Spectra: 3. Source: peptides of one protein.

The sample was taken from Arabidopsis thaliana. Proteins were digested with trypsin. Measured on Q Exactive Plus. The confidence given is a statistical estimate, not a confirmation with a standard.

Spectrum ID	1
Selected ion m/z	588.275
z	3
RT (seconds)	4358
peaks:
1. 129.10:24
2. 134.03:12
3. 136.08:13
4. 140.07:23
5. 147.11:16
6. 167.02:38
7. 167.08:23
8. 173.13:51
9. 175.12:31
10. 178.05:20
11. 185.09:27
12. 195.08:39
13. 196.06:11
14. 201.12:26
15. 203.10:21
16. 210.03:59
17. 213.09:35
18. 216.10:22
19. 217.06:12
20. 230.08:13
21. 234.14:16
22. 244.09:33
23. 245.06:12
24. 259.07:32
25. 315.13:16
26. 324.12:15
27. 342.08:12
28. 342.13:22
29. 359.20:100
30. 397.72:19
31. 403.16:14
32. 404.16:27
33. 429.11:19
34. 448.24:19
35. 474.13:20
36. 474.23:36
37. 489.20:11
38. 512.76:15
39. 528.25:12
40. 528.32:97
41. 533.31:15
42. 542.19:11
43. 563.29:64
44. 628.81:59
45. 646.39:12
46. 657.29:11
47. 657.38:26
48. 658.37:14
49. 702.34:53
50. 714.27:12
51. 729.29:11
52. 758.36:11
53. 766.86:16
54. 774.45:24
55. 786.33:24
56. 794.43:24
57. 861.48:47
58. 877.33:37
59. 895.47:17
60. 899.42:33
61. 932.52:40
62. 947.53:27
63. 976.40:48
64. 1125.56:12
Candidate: ETEFMTETHEPGKAR
Chance of being right: 0.99
Annotated peaks: 175.12 -> y1, 203.10 -> a2, 213.09 -> b2-H2O, 342.13 -> b3-H2O, 397.72 -> y7++, 448.24 -> y8++, 489.20 -> b4-H2O, 512.76 -> y9++, 528.32 -> y5, 563.29 -> y10++, 628.81 -> y11++, 702.34 -> y12++, 766.86 -> y13++, 786.33 -> b14-NH3++, 794.43 -> y7, 895.47 -> y8, 1125.56 -> y10

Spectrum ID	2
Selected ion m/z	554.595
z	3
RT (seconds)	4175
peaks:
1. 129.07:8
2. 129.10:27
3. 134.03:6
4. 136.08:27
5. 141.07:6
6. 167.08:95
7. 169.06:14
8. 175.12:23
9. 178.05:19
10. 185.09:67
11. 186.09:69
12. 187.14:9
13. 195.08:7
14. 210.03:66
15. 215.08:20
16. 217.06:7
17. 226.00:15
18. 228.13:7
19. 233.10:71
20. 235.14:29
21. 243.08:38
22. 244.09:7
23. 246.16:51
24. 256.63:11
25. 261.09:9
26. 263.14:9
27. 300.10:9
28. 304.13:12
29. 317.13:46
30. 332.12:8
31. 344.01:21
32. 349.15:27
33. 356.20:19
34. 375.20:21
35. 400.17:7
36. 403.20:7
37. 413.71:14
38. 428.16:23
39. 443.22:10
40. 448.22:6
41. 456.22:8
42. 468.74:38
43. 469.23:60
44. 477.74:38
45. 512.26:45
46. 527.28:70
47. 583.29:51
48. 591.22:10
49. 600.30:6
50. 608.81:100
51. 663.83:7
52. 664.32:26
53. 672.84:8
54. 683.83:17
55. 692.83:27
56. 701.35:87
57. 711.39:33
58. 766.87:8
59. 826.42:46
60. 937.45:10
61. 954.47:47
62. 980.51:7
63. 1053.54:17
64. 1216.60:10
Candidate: EMGQYVQDKAHEAR
Chance of being right: 0.99
Annotated peaks: 136.08 -> imm. Y, 175.12 -> y1, 186.09 -> internal GQ, 228.13 -> internal VQ, 233.10 -> a2, 235.14 -> internal YV-CO, 243.08 -> b2-H2O, 244.09 -> internal QD, 246.16 -> y2, 256.63 -> y4++, 261.09 -> b2, 263.14 -> internal YV, 300.10 -> b3-H2O, 317.13 -> internal MGQ, 349.15 -> internal GQY, 356.20 -> y6++, 375.20 -> y3, 413.71 -> y7++, 428.16 -> b4-H2O, 448.22 -> internal GQYV, 468.74 -> y8-H2O++, 469.23 -> y8-NH3++, 477.74 -> y8++, 512.26 -> y4, 527.28 -> y9++, 583.29 -> y5, 591.22 -> b5-H2O, 600.30 -> y10-NH3++, 608.81 -> y10++, 663.83 -> y11-H2O++, 664.32 -> y11-NH3++, 672.84 -> y11++, 692.83 -> y12-NH3++, 701.35 -> y12++, 711.39 -> y6, 766.87 -> y13++, 826.42 -> y7, 937.45 -> y8-NH3, 954.47 -> y8, 1053.54 -> y9, 1216.60 -> y10

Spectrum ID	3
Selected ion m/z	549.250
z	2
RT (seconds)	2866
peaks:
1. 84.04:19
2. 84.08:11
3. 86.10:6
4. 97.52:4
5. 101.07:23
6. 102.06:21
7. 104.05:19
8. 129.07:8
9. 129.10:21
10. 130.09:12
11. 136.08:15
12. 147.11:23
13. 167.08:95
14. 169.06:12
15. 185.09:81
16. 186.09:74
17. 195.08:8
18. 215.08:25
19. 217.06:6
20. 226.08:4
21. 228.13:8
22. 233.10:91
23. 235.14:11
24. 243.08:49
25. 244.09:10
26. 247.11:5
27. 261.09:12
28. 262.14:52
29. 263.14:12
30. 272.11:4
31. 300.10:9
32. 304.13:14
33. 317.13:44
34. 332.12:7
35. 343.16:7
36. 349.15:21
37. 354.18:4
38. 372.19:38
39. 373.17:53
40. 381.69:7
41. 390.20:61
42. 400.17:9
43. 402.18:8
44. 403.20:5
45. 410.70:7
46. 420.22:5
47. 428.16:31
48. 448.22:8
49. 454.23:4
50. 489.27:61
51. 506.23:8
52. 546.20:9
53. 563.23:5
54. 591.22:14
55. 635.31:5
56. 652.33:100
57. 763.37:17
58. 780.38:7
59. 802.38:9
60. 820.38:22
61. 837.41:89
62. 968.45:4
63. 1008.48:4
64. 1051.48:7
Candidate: EMGQYVQDK
Chance of being right: 0.99
Annotated peaks: 84.04 -> imm. E-H2O, 84.08 -> imm. K-NH3, 101.07 -> imm. Q, 102.06 -> a1, 104.05 -> imm. M, 129.10 -> y1-H2O, 130.09 -> y1-NH3, 136.08 -> imm. Y, 147.11 -> y1, 186.09 -> internal GQ, 228.13 -> internal VQ, 233.10 -> a2, 235.14 -> internal YV-CO, 243.08 -> b2-H2O, 244.09 -> internal QD, 261.09 -> b2, 262.14 -> y2, 263.14 -> internal YV, 300.10 -> b3-H2O, 317.13 -> internal MGQ, 343.16 -> internal VQD, 349.15 -> internal GQY, 372.19 -> y3-H2O, 373.17 -> y3-NH3, 381.69 -> y6-H2O++, 390.20 -> y3, 410.70 -> y7-NH3++, 428.16 -> b4-H2O, 448.22 -> internal GQYV, 489.27 -> y4, 506.23 -> internal YVQD, 591.22 -> b5-H2O, 652.33 -> y5, 763.37 -> y6-NH3, 780.38 -> y6, 820.38 -> y7-NH3, 837.41 -> y7, 968.45 -> y8

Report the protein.
Oleosin 20.3 kDa (OL2, Q42431).

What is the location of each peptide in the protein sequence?
EMGQYVQDK (160-168), EMGQYVQDKAHEAR (160-173), ETEFMTETHEPGKAR (174-188).

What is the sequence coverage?
Coverage 15% (29/191 residues).